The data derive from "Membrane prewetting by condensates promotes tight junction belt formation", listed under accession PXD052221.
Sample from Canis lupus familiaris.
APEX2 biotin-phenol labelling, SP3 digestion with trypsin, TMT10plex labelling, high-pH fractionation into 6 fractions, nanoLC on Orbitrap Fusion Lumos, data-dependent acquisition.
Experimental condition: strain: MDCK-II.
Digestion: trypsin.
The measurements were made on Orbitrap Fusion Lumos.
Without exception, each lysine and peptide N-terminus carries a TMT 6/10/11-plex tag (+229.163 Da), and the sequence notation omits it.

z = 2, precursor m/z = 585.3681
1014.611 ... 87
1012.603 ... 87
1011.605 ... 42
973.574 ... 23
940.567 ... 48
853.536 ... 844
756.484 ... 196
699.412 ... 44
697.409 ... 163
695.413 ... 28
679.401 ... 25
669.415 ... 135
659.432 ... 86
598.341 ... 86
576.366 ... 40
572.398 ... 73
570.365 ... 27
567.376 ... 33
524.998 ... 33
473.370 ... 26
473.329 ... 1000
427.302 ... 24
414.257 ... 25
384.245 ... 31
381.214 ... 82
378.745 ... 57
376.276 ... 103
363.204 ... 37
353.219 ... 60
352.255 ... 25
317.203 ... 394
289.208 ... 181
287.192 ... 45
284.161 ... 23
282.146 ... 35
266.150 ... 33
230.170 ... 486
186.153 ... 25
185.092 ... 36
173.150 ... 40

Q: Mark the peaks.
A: 376.276 y1 +K, 473.329 y2 +P, 572.398 y3 +V, 659.432 y4 +S, 756.484 y5 +P, 378.745 y5 2+, 853.536 y6 +P, 317.203 b1 +S, 414.257 b2 +P, 598.341 b4 +PS, 697.409 b5 +V, 679.401 b5-H2O, 289.208 a1, 669.415 a5, 576.366 p-H2O 2+, 185.092 internal PS, 266.150 internal PSV-H2O, 282.146 internal PPS, 284.161 internal PSV, 381.214 internal PPSV, 230.170 whole tag

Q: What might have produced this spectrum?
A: SPPSVPK
Probability: 99%

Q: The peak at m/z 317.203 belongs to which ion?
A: At m/z 317.203: b1, corresponding to the first residue (S), charge 1+.

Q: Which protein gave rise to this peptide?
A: 7-dehydrocholesterol reductase (DHCR7, A0A8C0PLQ7), residues 5 to 11.